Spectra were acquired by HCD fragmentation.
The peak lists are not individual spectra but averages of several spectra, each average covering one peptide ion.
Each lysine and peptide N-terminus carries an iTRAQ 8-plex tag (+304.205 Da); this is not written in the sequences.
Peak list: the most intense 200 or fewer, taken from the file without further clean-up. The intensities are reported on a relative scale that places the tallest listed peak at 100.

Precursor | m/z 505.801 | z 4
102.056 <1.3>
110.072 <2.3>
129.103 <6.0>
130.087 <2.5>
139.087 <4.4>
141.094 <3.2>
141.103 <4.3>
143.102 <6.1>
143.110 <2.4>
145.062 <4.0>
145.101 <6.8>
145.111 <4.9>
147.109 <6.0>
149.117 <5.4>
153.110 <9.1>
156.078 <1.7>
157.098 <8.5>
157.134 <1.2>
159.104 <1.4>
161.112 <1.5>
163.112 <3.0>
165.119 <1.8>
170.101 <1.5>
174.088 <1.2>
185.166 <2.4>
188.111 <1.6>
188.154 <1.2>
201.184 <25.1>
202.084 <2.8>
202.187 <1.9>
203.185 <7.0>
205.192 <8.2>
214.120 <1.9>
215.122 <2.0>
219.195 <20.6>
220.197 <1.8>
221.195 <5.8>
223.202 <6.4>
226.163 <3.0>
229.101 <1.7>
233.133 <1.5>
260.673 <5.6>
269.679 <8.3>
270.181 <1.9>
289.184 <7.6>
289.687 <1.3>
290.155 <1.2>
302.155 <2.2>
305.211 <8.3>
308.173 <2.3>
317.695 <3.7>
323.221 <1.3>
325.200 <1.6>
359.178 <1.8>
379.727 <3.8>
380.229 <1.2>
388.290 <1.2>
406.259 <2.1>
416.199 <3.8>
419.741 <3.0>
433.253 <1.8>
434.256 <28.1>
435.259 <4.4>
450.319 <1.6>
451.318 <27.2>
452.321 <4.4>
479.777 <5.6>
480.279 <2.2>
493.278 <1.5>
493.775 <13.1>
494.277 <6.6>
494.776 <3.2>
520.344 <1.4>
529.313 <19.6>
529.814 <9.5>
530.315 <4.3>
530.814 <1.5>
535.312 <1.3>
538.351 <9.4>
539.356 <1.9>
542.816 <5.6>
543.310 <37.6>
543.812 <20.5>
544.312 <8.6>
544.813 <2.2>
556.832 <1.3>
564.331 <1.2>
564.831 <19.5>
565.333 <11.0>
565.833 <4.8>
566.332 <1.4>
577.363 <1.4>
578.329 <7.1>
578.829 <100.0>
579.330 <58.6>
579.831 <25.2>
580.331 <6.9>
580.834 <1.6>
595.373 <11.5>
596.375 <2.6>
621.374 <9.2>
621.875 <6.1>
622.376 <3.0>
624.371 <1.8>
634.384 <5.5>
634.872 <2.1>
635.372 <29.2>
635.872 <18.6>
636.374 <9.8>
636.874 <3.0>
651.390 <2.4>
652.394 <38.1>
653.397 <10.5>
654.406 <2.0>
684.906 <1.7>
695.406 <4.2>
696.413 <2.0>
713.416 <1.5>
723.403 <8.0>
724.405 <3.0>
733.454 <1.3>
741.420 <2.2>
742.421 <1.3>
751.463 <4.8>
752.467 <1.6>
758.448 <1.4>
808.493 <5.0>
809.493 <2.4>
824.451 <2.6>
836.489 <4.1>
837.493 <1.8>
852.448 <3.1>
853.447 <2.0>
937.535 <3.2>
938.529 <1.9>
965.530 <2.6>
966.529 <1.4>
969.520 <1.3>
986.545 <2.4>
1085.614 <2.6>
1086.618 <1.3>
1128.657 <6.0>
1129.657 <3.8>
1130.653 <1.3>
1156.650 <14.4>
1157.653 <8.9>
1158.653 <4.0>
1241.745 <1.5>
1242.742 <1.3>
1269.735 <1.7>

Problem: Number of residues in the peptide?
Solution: Residue count: 14.

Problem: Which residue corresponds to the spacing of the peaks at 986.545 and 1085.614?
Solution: Gap of 99.069 observed, consistent with residue mass 99.068 for valine (V).

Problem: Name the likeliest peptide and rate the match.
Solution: EPARPMVAIVGGSK, probability 99%

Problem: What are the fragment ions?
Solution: b8++ at 578.83; b8++ isotope at 579.33; y4 at 652.39; b7++ at 543.31; b9++ at 635.37; b1 at 434.26; y1 at 451.32; b8++ 2nd isotope at 579.83; b7++ isotope at 543.81; b9++ isotope at 635.87; b8 at 1156.65; b6++ at 493.78; y3 at 595.37; y4 isotope at 653.40; b9++ 2nd isotope at 636.37; y2 at 538.35; b8 isotope at 1157.65; b7++ 2nd isotope at 544.31; internal VG at 157.10; tag ion at 305.21; y2++ at 269.68; y3-H2O++ at 289.18; b8++ 3rd isotope at 580.33; b6++ isotope at 494.28; a8 at 1128.66; internal VG-CO at 129.10; y2-H2O++ at 260.67; y4-H2O at 634.38; y5 at 751.46; b1 isotope at 435.26; y1 isotope at 452.32; b8 2nd isotope at 1158.65; internal GS at 145.06; a8 isotope at 1129.66; b4++ at 379.73; y4-H2O++ at 317.70; b6++ 2nd isotope at 494.78; b5-NH3++ at 419.74; b9++ 3rd isotope at 636.87; y1++ at 226.16; internal GGS at 202.08; y3 isotope at 596.38; b7 at 1085.61; b6 at 986.55; b4-NH3 at 741.42; b7++ 3rd isotope at 544.81; internal MVA at 302.16; a1 at 406.26; y4 2nd isotope at 654.41; internal VGG at 214.12; y2 isotope at 539.36; internal IVG at 270.18; b9 at 1269.74; internal PM at 229.10; b10++ at 684.91; y5 isotope at 752.47; internal PAR at 325.20; a9 at 1241.75; b11++ at 713.42; b4 at 758.45; y2-H2O at 520.34; y3-H2O at 577.36; a9 isotope at 1242.74; immonium E at 102.06; b6-NH3 at 969.52; y5-H2O at 733.45; b4-NH3 isotope at 742.42; a8 2nd isotope at 1130.65; y3-H2O++ isotope at 289.69; b7 isotope at 1086.62; b4++ isotope at 380.23

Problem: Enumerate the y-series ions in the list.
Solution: y1, y2, y3, y4 and y5.

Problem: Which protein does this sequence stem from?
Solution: Phosphoglycerate kinase (pgk, P0A799), residues 180 to 193.

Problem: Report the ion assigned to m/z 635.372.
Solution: It is b9++ at m/z 635.372: the first 9 residues (EPARPMVAI), charge 2+.

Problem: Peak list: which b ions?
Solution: b1, b4, b6, b7, b8, b9, b10 and b11.